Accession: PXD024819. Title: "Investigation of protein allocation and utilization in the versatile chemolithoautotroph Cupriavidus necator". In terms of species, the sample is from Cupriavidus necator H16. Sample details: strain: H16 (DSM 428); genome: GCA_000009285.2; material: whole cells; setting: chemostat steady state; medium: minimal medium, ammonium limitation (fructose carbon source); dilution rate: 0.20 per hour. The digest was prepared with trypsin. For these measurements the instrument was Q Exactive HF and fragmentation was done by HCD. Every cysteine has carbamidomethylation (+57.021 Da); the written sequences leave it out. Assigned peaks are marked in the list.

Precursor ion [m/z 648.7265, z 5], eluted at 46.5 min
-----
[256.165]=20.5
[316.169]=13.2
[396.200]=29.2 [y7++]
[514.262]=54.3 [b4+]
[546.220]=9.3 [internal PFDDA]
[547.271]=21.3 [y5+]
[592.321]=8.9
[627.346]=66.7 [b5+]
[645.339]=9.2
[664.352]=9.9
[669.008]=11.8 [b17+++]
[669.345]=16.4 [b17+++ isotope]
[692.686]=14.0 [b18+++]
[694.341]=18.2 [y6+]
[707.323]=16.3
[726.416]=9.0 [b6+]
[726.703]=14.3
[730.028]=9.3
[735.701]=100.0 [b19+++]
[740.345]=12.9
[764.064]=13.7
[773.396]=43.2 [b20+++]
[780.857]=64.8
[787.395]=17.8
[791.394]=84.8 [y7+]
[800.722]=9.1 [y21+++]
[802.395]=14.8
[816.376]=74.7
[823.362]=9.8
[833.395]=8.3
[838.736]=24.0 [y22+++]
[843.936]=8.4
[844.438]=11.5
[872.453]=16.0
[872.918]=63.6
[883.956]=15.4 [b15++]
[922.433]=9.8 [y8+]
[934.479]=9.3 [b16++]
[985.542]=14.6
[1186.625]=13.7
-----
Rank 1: RVEEIVNAEILRNDDTHAEIMPFDDAVK
Confidence in the match: 90%
Also possible: none close
PTMs: none; Elemental formula: C139H223N39O48S; Bond coverage: 13 of 27; Organism: Cupriavidus necator; Measured neutral mass: 3238.596 Da; Order not shown by the fragments: R1-E4, A8-D15, D24-K28